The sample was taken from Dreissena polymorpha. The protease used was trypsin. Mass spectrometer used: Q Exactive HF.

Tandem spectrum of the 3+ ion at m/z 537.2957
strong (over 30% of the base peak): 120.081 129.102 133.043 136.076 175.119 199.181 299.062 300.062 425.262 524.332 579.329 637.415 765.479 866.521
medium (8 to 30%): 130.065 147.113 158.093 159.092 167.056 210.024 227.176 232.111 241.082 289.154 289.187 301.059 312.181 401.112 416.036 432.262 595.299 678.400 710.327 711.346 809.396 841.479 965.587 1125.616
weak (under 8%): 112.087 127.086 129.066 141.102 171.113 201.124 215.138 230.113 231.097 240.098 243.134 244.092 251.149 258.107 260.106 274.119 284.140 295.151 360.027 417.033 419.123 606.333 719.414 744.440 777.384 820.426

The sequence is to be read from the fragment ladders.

The precursor's neutral mass is 1608.865 Da, given m/z 537.2957 and charge 3+.

y series, reading in from the C-terminus, initial value water plus a proton (19.018):
y1 175.119: +156.101 = R
y2 312.181: +137.062 = H
y3 425.262: +113.081 = L/I
y4 524.332: +99.070 = V
y5 637.415: +113.083 = L/I
y6 765.479: +128.064 = Q
y7 866.521: +101.042 = T
y8 965.587: +99.066 = V
y9 1125.616: +160.029 = C(+57.02)
Gap from the last y ion to MH+: 484.26 = unidentified residues

These singly charged ions give only part of the sequence: (484.26 Da)C(+57.02)VTQLVLHR. L stands for leucine or isoleucine, which have the same mass.

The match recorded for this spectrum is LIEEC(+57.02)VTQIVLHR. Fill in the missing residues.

LIEE accounts for the 484.26 gap (calc. 484.253).
Peptide mass: 1608.866 Da (calculated).

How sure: confident
Interpreted peaks: 112.087 -> Imm-R-NH3, 133.043 -> Imm-C(cam), 158.093 -> y1-NH3, 175.119 -> y1, 199.181 -> a2, 227.176 -> b2, 295.151 -> y2-NH3, 312.181 -> y2, 401.112 -> int. EEC(+57.02)-H2O, 419.123 -> int. EEC(+57.02), 425.262 -> y3, 524.332 -> y4, 637.415 -> y5, 765.479 -> y6, 866.521 -> y7, 965.587 -> y8, 1125.616 -> y9